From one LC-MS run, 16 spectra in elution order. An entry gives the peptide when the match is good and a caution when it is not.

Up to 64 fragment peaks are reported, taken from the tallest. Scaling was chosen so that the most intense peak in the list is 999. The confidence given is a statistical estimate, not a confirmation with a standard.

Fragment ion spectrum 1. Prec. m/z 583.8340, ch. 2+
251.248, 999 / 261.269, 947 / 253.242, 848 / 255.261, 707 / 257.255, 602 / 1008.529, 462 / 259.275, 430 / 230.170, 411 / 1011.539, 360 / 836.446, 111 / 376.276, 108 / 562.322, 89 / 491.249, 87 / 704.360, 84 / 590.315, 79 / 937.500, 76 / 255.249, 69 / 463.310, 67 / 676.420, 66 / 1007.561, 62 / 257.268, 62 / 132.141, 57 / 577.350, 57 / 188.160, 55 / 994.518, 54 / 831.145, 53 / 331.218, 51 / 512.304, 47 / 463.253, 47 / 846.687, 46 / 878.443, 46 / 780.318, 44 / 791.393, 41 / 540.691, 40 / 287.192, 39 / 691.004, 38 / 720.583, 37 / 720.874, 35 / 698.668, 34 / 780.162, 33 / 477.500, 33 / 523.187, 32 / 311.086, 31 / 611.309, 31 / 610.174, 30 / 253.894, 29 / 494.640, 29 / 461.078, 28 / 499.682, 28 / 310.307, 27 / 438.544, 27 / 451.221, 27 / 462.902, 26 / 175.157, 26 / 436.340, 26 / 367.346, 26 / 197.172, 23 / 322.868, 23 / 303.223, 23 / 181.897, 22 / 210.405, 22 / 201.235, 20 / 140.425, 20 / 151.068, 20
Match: not identified

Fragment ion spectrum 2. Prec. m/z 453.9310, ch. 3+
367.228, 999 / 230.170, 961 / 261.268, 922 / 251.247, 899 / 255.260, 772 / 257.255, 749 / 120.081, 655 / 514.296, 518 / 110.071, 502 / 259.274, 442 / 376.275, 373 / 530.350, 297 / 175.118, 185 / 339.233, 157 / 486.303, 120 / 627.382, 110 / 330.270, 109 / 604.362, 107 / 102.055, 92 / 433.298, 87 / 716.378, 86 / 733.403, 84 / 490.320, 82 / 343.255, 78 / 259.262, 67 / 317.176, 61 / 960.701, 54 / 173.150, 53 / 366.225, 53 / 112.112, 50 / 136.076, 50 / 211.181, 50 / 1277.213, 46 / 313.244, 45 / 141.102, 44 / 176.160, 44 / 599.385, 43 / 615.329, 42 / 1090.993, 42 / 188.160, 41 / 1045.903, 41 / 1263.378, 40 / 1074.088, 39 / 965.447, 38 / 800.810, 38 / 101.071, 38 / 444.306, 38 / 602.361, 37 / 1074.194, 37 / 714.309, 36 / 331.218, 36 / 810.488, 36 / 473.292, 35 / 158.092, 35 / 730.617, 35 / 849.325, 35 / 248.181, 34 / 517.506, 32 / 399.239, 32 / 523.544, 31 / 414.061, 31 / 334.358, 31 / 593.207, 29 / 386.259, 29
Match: (tmt)-HFLENNK(tmt)
Confidence: fairly confident, 85%
Also possible: none close
Annotation: 367.228 = b1, 230.170 = cleaved tag, 120.081 = immonium F, 514.296 = b2, 110.071 = immonium H, 376.275 = y1, 339.233 = a1, 486.303 = a2, 627.382 = b3, 604.362 = y3, 102.055 = immonium E, 716.378 = y4-NH3, 733.403 = y4, 490.320 = y2, 599.385 = a3, 473.292 = y2-NH3

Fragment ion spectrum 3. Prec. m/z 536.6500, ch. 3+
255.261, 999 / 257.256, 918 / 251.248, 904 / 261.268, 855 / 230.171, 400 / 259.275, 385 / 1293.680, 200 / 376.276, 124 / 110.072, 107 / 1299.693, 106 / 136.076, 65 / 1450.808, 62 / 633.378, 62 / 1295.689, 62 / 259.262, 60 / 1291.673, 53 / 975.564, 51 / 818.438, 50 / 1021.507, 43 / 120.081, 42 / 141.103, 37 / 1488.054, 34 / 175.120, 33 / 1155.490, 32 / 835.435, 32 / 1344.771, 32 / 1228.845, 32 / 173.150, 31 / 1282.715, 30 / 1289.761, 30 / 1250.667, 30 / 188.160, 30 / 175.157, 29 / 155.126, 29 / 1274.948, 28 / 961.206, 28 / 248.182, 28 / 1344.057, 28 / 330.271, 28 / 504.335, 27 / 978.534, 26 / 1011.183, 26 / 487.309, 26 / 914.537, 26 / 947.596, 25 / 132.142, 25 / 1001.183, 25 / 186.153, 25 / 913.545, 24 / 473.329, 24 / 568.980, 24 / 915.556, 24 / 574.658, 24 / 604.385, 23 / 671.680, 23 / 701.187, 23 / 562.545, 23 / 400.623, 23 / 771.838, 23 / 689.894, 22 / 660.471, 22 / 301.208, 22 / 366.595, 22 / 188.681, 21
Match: (tmt)-K(tmt)WSDEQK(tmt)
Confidence: fairly confident, 85%
Also possible: none close
Annotation: 230.171 = cleaved tag, 376.276 = y1, 633.378 = y3, 975.564 = b4, 1021.507 = y6, 835.435 = y5, 504.335 = y2, 487.309 = y2-NH3

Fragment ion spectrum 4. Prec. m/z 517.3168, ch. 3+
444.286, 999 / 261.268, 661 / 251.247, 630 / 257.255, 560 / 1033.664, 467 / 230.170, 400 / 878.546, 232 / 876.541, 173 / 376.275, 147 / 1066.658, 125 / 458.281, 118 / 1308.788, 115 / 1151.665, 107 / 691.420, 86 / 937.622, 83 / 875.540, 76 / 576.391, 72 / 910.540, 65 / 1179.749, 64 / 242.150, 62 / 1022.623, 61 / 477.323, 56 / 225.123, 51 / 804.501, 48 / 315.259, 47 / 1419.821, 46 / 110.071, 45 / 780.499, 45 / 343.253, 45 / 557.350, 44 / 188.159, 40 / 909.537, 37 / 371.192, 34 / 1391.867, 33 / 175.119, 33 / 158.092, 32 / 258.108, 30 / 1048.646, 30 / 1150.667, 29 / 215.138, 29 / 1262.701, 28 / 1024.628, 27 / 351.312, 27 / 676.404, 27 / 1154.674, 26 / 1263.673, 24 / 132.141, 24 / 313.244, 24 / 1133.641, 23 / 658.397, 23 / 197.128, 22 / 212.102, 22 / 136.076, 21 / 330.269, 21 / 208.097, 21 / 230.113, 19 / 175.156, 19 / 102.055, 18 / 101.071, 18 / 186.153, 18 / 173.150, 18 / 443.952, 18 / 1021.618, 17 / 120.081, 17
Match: unidentified

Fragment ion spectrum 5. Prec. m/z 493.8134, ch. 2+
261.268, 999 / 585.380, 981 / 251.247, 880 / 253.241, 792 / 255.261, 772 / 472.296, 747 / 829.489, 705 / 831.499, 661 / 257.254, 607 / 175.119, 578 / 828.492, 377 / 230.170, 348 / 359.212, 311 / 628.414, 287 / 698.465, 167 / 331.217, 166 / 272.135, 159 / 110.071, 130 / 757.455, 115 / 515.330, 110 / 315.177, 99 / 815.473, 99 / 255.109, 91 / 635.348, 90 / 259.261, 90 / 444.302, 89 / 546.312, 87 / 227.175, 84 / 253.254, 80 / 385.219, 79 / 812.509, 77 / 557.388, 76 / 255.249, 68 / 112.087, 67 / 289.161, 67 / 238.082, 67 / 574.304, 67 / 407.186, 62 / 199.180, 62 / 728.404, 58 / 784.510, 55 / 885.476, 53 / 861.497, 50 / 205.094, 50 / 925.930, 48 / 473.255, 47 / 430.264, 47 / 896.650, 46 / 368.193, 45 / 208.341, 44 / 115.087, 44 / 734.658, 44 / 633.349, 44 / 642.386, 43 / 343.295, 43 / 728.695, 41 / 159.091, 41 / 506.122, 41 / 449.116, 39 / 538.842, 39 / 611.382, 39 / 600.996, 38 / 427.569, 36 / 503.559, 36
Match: (tmt)-ELIIGGR
Confidence: doubtful, 10%
Also possible: (tmt)-ELLLGGR - doubtful, 10%; (tmt)-ELLIGGR - doubtful, 10%
Annotation for the leading candidate: 585.380 = b3, 472.296 = b2, 175.119 = y1, 230.170 = cleaved tag, 359.212 = b1, 628.414 = y6, 698.465 = b4, 331.217 = a1, 272.135 = y3-NH3, 515.330 = y5, 444.302 = a2, 385.219 = y4-NH3, 812.509 = b6, 557.388 = a3, 112.087 = immonium R-NH3, 289.161 = y3, 784.510 = a6, 611.382 = y6-NH3

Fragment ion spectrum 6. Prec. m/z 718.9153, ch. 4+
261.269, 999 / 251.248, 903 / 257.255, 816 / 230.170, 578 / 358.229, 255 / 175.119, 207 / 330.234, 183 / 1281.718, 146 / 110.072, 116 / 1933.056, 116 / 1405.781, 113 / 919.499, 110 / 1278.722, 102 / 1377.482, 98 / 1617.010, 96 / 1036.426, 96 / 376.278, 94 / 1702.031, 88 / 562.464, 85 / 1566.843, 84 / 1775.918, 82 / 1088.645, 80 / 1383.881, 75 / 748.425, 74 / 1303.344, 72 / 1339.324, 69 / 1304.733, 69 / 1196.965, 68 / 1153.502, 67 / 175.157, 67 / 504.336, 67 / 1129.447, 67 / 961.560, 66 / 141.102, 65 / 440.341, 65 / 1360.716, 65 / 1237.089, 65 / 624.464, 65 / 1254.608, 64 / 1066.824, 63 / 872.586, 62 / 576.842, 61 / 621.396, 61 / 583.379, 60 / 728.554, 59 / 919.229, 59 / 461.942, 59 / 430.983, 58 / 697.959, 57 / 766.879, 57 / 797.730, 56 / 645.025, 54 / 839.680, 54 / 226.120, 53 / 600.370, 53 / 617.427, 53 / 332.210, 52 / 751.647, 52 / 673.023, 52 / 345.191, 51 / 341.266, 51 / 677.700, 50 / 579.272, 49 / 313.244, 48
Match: (tmt)-QPQK(tmt)PDTTLTDTTDK(tmt)QVLR
Confidence: fairly confident, 90%
Also possible: none close
Annotation: 230.170 = cleaved tag, 358.229 = b1, 175.119 = y1, 330.234 = a1, 1933.056 = y15, 1405.781 = y10, 1304.733 = y9, 872.586 = y5, 576.842 = b6 2+, 645.025 = y15 3+

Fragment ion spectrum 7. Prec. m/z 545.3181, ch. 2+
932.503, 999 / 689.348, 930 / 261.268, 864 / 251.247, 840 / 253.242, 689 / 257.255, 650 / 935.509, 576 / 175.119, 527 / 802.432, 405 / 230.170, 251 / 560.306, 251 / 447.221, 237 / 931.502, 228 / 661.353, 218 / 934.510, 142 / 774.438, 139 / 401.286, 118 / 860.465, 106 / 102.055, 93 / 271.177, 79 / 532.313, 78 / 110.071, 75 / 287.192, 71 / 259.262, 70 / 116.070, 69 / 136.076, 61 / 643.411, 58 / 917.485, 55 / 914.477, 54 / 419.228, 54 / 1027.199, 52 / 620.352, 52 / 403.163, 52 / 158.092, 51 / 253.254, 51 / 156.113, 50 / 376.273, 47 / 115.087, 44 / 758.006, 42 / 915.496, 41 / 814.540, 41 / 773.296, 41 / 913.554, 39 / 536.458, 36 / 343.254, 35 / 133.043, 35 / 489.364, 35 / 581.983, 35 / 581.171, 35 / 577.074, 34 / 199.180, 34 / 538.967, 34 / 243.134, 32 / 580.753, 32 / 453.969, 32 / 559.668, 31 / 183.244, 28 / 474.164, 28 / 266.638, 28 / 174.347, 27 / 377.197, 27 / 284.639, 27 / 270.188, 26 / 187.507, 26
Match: (tmt)-GC(cam)LELIR
Confidence: leaning, 65%
Also possible: none close
Annotation: 689.348 = b4, 175.119 = y1, 802.432 = b5, 230.170 = cleaved tag, 560.306 = b3, 447.221 = b2, 661.353 = a4, 774.438 = a5, 401.286 = y3, 102.055 = immonium E, 271.177 = y2-NH3, 532.313 = a3, 287.192 = b1, 643.411 = y5, 419.228 = a2, 403.163 = internal C(cam)LE, 158.092 = y1-NH3, 133.043 = immonium C(cam)

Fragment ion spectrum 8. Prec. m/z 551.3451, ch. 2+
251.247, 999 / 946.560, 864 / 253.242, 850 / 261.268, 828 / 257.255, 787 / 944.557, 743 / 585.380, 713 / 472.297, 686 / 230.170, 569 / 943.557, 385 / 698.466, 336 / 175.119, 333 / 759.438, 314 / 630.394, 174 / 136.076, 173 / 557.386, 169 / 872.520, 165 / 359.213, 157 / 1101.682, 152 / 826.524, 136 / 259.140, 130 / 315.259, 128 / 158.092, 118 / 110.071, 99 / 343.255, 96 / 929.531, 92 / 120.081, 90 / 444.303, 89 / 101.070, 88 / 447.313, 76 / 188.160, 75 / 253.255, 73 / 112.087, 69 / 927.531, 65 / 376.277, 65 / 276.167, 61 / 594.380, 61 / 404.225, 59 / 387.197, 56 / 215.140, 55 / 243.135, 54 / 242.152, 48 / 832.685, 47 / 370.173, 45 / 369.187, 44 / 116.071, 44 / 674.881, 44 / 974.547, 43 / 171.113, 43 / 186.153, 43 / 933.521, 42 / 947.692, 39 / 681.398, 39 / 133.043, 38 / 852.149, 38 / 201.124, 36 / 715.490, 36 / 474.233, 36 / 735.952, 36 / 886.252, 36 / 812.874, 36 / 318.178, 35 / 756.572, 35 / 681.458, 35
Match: (tmt)-IEILQTR
Confidence: fairly confident, 85%
Also possible: none close
Annotation: 585.380 = b3, 472.297 = b2, 230.170 = cleaved tag, 698.466 = b4, 175.119 = y1, 759.438 = y6, 630.394 = y5, 557.386 = a3, 1101.682 = precursor, 826.524 = b5, 259.140 = y2-NH3, 315.259 = a1, 158.092 = y1-NH3, 343.255 = b1, 444.303 = a2, 101.070 = immonium Q, 112.087 = immonium R-NH3, 276.167 = y2, 404.225 = y3, 387.197 = y3-NH3

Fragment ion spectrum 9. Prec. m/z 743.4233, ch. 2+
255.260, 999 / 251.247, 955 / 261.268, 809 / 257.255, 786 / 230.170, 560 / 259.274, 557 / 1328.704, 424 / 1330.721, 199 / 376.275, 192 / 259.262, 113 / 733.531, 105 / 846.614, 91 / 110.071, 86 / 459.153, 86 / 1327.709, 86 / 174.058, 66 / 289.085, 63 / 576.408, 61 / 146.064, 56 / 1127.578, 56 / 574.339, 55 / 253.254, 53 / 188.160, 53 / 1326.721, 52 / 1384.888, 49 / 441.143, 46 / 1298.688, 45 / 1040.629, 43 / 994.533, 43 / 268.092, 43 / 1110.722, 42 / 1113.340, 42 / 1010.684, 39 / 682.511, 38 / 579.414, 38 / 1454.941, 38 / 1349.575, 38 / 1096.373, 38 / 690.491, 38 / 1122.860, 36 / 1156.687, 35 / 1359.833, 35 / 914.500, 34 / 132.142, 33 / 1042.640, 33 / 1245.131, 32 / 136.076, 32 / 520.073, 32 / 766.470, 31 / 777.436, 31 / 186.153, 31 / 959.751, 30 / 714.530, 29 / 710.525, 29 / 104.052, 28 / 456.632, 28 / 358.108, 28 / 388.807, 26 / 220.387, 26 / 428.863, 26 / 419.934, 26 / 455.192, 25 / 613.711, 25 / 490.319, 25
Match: (ac)-MDSTYLK(tmt)K(tmt)
Confidence: fairly confident, 90%
Also possible: none close
Annotation: 230.170 = cleaved tag, 376.275 = y1, 733.531 = y2, 846.614 = y3, 459.153 = b4-H2O, 174.058 = b1, 289.085 = b2, 146.064 = a1, 1110.722 = y5, 136.076 = immonium Y, 104.052 = immonium M, 358.108 = b3-H2O

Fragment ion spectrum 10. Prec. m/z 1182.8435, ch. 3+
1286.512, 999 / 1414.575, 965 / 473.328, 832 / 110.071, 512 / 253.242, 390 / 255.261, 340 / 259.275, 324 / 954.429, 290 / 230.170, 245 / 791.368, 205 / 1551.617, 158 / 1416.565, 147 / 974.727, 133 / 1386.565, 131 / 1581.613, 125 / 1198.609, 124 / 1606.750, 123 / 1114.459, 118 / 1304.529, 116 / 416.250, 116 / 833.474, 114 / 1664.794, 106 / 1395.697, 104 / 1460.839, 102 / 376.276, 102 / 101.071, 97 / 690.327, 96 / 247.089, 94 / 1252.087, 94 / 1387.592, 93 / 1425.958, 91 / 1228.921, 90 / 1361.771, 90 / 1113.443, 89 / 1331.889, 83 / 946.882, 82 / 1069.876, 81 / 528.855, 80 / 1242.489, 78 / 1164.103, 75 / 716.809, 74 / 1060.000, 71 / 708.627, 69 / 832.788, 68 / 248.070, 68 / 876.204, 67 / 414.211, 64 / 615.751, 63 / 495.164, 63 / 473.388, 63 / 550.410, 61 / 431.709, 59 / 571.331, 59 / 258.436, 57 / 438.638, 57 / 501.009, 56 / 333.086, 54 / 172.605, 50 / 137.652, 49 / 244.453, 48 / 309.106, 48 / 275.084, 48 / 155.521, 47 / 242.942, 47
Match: (tmt)-WC(cam)NTYC(cam)GDQHAAC(cam)SPDLC(cam)QC(cam)SC(cam)IPK(tmt)
Confidence: confident, 99%
Also possible: none close
Annotation: 1286.512 = b8, 1414.575 = b9, 473.328 = y2, 110.071 = immonium H, 954.429 = b5, 230.170 = cleaved tag, 791.368 = b4, 1551.617 = b10, 1606.750 = y11, 1114.459 = b6, 416.250 = b1, 833.474 = y5, 376.276 = y1, 101.071 = immonium Q, 690.327 = b3, 248.070 = internal C(cam)S, 333.086 = internal C(cam)GD

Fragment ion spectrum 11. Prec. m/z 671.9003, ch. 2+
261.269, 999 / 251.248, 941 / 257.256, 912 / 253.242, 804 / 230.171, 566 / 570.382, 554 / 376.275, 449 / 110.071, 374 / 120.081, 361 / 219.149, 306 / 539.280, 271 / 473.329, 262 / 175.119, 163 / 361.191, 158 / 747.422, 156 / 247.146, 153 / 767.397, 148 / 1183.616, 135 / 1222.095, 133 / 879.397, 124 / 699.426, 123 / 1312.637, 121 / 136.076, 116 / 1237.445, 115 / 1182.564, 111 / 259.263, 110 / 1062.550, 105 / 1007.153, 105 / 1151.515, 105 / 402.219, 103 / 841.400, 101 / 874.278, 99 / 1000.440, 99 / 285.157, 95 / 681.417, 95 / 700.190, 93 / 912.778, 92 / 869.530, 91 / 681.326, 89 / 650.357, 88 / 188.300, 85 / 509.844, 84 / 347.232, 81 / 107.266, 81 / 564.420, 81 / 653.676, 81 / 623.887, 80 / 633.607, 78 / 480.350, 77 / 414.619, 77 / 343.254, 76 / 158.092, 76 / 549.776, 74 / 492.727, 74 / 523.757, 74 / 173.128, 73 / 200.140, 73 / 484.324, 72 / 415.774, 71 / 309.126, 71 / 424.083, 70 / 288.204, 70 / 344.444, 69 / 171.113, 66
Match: no peptide assigned

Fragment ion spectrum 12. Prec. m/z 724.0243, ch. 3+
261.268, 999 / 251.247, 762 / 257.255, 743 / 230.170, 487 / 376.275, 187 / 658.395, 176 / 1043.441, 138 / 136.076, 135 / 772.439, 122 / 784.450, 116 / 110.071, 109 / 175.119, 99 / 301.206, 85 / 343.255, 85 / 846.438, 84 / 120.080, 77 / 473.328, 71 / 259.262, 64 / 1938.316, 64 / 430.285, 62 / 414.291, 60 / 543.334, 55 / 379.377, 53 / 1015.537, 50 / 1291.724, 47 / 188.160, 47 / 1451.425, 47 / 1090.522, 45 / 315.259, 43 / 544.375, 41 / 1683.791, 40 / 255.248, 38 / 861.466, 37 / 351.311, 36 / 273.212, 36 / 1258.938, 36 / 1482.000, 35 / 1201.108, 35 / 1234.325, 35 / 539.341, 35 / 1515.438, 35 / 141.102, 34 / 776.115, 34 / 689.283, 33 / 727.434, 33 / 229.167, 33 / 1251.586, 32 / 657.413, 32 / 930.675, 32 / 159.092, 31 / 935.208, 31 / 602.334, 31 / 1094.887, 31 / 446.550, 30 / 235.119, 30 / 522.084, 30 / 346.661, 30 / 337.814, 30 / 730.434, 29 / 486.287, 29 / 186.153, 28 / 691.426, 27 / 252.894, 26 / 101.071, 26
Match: (tmt)-LSLDNQNIYNGC(cam)C(cam)TLR
Confidence: leaning, 75%
Also possible: none close
Annotation: 230.170 = cleaved tag, 658.395 = b4, 1043.441 = y8, 136.076 = immonium Y, 772.439 = b5, 175.119 = y1, 343.255 = b1, 430.285 = b2, 315.259 = a1, 101.071 = immonium Q

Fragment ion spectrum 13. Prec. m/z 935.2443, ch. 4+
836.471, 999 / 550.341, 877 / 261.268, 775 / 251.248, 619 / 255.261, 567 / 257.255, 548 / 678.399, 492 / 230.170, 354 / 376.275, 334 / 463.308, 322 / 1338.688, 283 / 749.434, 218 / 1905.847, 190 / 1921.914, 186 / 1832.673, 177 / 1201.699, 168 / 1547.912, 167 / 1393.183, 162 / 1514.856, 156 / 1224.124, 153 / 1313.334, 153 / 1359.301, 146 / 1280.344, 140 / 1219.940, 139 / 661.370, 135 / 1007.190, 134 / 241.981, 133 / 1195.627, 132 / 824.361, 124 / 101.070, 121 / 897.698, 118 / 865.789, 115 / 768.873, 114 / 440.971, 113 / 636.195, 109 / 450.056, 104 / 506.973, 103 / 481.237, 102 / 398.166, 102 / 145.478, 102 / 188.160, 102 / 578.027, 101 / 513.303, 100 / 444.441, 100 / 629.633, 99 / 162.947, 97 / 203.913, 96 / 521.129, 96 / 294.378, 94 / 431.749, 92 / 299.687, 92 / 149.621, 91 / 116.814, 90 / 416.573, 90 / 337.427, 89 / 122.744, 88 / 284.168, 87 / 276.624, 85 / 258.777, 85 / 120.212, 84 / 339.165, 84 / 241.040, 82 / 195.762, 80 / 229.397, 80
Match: (tmt)-K(tmt)GAENELFEANDRVNELSAEVQSAQSSK(tmt)
Confidence: tentative, 60%
Also possible: none close
Annotation: 836.471 = y6, 550.341 = y3, 678.399 = y4, 230.170 = cleaved tag, 376.275 = y1, 463.308 = y2, 749.434 = y5, 661.370 = y4-NH3, 101.070 = immonium Q

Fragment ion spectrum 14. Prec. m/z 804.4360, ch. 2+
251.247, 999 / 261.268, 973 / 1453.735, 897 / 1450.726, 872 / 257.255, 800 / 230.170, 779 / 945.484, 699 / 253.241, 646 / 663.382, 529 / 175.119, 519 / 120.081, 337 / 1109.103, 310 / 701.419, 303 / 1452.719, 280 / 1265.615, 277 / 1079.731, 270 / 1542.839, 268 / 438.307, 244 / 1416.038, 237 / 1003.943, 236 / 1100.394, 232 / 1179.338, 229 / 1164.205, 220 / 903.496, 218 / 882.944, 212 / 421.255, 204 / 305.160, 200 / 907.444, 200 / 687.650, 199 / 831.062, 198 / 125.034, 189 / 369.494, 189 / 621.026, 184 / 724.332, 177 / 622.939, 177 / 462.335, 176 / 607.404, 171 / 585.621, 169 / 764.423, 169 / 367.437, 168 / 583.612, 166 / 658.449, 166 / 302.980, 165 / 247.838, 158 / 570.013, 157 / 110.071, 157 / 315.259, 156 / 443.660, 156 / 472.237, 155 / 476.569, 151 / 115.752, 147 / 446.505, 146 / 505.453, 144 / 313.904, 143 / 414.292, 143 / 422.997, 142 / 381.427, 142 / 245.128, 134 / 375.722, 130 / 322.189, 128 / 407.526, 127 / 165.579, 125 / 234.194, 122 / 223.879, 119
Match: (tmt)-LATWEDIEVFR
Confidence: fairly confident, 90%
Also possible: none close
Annotation: 230.170 = cleaved tag, 945.484 = b6, 663.382 = y5, 175.119 = y1, 120.081 = immonium F, 701.419 = b4, 1265.615 = y10, 421.255 = y3, 305.160 = y2-NH3, 907.444 = y7, 315.259 = a1, 414.292 = b2, 322.189 = y2

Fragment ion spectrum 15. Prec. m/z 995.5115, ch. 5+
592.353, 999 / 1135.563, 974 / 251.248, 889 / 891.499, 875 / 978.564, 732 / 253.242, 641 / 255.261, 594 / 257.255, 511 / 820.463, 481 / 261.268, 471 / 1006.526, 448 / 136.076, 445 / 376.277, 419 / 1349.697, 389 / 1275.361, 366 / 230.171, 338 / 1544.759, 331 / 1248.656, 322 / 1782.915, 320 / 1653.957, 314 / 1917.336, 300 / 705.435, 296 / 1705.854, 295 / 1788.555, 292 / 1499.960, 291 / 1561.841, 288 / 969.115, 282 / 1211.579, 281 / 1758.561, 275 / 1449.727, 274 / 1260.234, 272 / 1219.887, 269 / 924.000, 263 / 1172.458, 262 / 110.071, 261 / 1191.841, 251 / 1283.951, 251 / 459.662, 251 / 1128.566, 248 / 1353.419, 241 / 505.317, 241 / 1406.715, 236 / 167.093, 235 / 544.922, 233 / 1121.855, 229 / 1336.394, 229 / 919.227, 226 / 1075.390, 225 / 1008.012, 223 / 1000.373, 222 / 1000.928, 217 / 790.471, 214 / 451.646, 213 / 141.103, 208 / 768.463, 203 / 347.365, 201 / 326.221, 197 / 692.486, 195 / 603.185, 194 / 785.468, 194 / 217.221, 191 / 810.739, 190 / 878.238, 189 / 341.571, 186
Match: (tmt)-K(tmt)FEDPASGDVNYPAFVQC(cam)VDK(tmt)EFVGHTLEDADISEK(tmt)
Confidence: fairly confident, 90%
Also possible: none close
Annotation: 592.353 = y3, 1135.563 = y8, 891.499 = y6, 978.564 = b4, 820.463 = y5, 1006.526 = y7, 136.076 = immonium Y, 376.277 = y1, 1349.697 = y10, 230.171 = cleaved tag, 1248.656 = y9, 705.435 = y4, 110.071 = immonium H, 505.317 = y2

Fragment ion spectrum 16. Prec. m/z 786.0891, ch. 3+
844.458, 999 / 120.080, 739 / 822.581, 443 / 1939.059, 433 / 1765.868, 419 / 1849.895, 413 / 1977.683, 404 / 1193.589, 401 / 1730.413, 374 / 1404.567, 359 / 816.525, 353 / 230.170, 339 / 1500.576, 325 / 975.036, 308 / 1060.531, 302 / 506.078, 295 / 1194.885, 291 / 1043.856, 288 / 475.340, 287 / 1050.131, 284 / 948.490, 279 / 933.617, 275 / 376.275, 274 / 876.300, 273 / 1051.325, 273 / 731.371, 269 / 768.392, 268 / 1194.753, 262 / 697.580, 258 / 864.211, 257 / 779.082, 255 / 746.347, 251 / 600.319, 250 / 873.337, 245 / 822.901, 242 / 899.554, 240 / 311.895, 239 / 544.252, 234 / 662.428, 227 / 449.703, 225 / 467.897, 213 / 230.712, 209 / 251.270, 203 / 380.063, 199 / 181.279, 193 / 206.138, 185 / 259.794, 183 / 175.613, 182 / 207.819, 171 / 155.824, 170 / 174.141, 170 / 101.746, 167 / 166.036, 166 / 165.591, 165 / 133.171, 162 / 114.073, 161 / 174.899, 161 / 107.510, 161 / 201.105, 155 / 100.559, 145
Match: (tmt)-ISGDELFSDAFEPMIVK(tmt)
Confidence: leaning, 80%
Also possible: none close
Annotation: 844.458 = b6, 120.080 = immonium F, 1193.589 = b9, 816.525 = y5, 230.170 = cleaved tag, 1060.531 = b8-H2O, 475.340 = y2, 376.275 = y1, 731.371 = b5

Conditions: The material is from Mytilus galloprovincialis. Gill proteins extracted in urea/thiourea/CHAPS, pooled (4 gills), acetone-precipitated, reduced, alkylated, trypsin-digested, TMT6plex-labelled, high-pH reversed-phase fractionated (8 fractions); nanoLC-MS/MS on an LTQ Orbitrap Elite. Sample conditions: run type: fraction series; material: gills; mixed conditions: control, solvent control (acetone) and TDCPP 10 µg/L at 7 and 28 days; extract: high pH reversed-phase peptide fraction; fraction: fraction 5. Digestion protease: trypsin. Instrument used: LTQ Orbitrap Elite.